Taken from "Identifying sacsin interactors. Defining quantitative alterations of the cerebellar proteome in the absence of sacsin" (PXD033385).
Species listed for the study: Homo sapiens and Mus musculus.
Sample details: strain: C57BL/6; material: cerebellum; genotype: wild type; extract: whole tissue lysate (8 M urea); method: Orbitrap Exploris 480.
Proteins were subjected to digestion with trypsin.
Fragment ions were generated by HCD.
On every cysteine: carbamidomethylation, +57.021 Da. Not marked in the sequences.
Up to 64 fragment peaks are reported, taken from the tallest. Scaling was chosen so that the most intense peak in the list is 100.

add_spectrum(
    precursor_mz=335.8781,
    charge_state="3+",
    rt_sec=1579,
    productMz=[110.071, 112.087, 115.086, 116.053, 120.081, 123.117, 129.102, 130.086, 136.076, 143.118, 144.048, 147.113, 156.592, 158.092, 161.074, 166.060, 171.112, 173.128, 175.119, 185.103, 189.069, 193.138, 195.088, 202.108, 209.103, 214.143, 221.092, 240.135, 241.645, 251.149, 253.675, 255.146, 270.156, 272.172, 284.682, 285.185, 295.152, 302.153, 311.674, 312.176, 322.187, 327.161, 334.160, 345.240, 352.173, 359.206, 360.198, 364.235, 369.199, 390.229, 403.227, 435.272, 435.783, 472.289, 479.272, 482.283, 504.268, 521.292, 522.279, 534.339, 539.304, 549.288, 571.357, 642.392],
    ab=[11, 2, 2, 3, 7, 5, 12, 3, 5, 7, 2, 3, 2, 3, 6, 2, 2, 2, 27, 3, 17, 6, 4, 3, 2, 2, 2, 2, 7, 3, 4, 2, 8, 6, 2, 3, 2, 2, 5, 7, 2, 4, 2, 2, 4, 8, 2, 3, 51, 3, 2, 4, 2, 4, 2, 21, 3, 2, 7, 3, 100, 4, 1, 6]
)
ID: LLHAVLSPR 0.99
Modifications: none; Molecular formula: C46H80N14O11; Precursor error: -0.6 ppm; Intensity explained: 19%; Source protein: Regulator of G protein signaling 7 (Rgs7, Q80XD3); Protein positions: 459-467; Organism: Mus musculus; Observed mass: 1004.612 Da
What each peak is: imm H (110.07), imm R-NH3 (112.09), y1-NH3 (158.09), y1 (175.12), y2-NH3 (255.15), y2 (272.17), y3 (359.21), b3 (364.24), y7++ (390.23), b4 (435.27), y4 (472.29), b5 (534.34), y5 (571.36), y6 (642.39)